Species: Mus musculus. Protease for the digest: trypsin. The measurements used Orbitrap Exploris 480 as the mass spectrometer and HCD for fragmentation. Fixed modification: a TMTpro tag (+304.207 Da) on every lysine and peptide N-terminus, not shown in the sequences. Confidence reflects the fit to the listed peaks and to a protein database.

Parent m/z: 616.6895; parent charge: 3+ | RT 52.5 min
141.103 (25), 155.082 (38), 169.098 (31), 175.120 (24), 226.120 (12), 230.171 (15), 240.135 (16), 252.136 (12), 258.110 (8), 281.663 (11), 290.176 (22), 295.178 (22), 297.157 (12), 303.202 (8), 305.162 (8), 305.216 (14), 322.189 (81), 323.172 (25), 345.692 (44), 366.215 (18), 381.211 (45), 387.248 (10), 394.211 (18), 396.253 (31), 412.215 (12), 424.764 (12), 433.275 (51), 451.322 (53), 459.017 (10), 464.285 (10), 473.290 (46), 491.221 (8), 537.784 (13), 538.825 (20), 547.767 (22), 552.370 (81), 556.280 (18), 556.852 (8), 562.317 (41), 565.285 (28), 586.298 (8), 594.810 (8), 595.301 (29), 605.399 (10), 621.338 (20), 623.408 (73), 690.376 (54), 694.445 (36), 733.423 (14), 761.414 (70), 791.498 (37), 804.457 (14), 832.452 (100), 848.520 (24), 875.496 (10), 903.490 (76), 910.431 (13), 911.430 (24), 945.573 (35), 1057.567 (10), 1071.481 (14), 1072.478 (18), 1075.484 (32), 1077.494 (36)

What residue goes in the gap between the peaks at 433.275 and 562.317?
The step is 129.042; glutamate (E) has residue mass 129.043 and matches it.

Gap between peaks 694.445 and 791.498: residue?
It works out to 97.053, which fits proline (P) (residue mass 97.053).

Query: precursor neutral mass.
In daltons, 1847.047, from (m/z − 1.00728) × 3.

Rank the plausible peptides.
1. QEQAAAPGPAATK, probability 0.99

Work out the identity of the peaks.
141.103 is internal AP-CO | 155.082 is internal PG | 169.098 is internal AP | 226.120 is internal APG | 240.135 is internal AAP | 252.136 is internal PGP | 258.110 is internal EQ | 297.157 is internal AAPG | 303.202 is y3-H2O²⁺ | 305.216 is cleaved tag | 323.172 is internal APGP | 387.248 is y5-H2O²⁺ | 394.211 is internal PGPAA | 396.253 is y5²⁺ | 424.764 is y6²⁺ | 433.275 is b1 | 451.322 is y1 | 464.285 is y7-H2O²⁺ | 473.290 is y7²⁺ | 552.370 is y2 | 562.317 is b2 | 605.399 is y3-H2O | 623.408 is y3 | 690.376 is b3 | 694.445 is y4 | 733.423 is a4 | 761.414 is b4 | 791.498 is y5 | 804.457 is a5 | 832.452 is b5 | 848.520 is y6 | 875.496 is a6 | 903.490 is b6 | 945.573 is y7 | 1057.567 is b8

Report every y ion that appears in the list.
y1, y2, y3, y4, y5, y6 and y7.

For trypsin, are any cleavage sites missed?
No missed cleavages.